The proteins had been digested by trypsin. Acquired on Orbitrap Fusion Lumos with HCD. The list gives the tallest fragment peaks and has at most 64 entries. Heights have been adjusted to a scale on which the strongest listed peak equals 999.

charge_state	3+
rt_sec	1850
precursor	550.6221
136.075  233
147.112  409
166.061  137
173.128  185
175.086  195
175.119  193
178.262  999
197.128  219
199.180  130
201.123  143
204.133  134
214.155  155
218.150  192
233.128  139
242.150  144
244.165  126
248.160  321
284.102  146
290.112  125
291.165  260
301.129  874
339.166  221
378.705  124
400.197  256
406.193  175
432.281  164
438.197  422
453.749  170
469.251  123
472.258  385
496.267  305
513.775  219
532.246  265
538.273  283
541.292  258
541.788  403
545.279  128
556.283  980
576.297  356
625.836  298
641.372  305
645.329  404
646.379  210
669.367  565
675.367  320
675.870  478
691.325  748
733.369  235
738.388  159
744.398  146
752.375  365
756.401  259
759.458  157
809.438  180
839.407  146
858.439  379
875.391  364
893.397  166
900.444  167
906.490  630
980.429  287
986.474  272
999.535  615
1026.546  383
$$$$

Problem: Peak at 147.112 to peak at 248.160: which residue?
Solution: A difference of 101.048 is observed; it matches threonine (T), residue mass 101.048.

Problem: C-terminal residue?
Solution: K (lysine).

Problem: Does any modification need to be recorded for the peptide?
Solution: No reportable modification.

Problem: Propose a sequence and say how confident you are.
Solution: YHVSEKPYGIVETK (confidence 0.99)

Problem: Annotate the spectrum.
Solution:
- y1 +K, 147.112
- y2 +T, 248.160
- y6, 646.379
- y7 +Y, 809.438
- y8 +P, 906.490
- y8^2, 453.749
- y11^2 +SEK, 625.836
- y12^2 +V, 675.367
- y13^3 +H, 496.267
- b2 +YH, 301.129
- b3 +V, 400.197
- b13^2, 752.375
- b8-H2O, 986.474
- Y immonium, 136.075
- y12^2 isotope, 675.870